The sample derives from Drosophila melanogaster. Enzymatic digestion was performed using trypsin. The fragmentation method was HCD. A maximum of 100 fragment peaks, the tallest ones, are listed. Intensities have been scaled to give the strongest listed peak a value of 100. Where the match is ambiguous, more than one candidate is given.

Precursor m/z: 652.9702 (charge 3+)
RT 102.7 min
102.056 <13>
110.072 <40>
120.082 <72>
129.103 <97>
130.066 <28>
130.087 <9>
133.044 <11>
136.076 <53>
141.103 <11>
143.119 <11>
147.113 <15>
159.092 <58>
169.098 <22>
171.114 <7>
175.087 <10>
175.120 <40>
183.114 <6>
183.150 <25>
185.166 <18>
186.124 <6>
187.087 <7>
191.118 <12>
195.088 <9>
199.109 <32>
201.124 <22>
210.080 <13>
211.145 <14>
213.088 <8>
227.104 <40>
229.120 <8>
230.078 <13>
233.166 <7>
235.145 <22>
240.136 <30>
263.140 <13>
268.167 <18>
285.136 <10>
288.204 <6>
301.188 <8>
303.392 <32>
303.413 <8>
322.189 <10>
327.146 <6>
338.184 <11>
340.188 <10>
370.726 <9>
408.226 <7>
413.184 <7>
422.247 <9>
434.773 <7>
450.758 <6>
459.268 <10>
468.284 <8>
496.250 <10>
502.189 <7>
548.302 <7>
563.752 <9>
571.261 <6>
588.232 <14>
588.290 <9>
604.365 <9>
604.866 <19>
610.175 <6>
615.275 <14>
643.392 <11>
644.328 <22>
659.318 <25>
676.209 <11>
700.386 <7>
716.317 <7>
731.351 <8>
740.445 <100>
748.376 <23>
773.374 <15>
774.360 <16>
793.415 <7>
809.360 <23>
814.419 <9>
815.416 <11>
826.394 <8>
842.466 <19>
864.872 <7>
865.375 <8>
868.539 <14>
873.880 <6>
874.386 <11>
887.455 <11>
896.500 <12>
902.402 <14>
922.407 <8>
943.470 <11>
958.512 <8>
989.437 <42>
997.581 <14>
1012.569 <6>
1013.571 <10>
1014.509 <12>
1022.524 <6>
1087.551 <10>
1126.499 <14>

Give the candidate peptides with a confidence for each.
IPEWSAFHSQDYGYTR 0.99

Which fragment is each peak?
120.082 is imm(F); 159.092 is imm(W); 136.076 is imm(Y); 989.437 is y8; 110.072 is imm(H); 175.120 is y1; 659.318 is y5; 183.150 is a2; 809.360 is y13^2; 1126.499 is y9; 211.145 is b2; 615.275 is y15^3; 902.402 is y7; 102.056 is imm(E); 874.386 is y14^2 M+1; 340.188 is b3; 496.250 is y4; 563.752 is y9^2; 865.375 is y14-NH3^2; 922.407 is y15^2; 716.317 is y12^2; 413.184 is internal-PEW; 864.872 is y14-H2O^2; 873.880 is y14^2